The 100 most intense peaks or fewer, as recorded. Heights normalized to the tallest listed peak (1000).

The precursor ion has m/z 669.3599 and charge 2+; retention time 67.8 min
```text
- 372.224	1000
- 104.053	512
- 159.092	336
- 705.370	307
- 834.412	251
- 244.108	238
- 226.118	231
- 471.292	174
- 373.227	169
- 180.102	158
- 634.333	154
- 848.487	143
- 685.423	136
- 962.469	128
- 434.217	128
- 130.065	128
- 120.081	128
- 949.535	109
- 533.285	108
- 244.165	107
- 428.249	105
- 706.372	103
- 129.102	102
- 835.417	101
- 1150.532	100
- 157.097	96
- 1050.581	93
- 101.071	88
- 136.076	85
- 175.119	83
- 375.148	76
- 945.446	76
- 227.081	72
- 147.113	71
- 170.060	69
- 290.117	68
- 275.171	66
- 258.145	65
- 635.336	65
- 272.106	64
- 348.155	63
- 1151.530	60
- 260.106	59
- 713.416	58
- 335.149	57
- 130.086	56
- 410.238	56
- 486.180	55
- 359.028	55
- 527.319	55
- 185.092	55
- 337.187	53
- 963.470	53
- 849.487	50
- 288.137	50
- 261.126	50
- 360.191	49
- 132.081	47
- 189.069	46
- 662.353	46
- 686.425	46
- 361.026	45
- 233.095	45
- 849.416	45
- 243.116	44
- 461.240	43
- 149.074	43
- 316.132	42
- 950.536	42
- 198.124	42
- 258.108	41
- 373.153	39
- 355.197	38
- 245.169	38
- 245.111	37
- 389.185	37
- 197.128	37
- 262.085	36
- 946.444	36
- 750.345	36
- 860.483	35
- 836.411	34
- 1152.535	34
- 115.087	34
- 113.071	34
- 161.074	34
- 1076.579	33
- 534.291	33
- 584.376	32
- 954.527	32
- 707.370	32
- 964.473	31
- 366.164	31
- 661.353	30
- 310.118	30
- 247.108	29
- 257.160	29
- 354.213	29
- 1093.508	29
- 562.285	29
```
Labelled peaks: y1 at 147.11 | y2 at 275.17 | y3 at 372.22 | y4 at 471.29 | y5 at 584.38 | y6 at 685.42 | y7 at 848.49 | y8 at 949.54 | y9 at 1050.58 | b2 at 157.10 | b3 at 288.14 | b4 at 389.19 | y1-NH3 at 130.09 | y2-H2O at 257.16 | y2-NH3 at 258.15 | y3-H2O at 354.21 | y3-NH3 at 355.20 | b8-H2O at 849.42 | a2 at 129.10 | int. GMT-H2O at 272.11 | int. GMT at 290.12 | int. TTY-H2O at 348.16 | int. TTY at 366.16 | immonium Q at 101.07 | immonium M at 104.05 | immonium Y at 136.08 | y3 13C at 373.23 | y6 13C at 686.43 | y7 13C at 849.49 | y8 13C at 950.54
Candidate sequences:
#1 VGMTTYTIVPQK (99%)
Mods: none; Formula: C60H100N14O18S; Calculated mass: 1336.7061 Da; Precursor error: -0.6 ppm; Share of listed intensity explained: 41%; Bond coverage: 10 of 11; Protein's organism: Dicentrarchus labrax; Residues whose order the peaks leave open: V1-G2

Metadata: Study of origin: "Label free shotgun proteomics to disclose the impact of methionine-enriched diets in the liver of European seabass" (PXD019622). The specimen is from Dicentrarchus labrax. Digestion of the proteins employed trypsin. MS instrument: Q Exactive.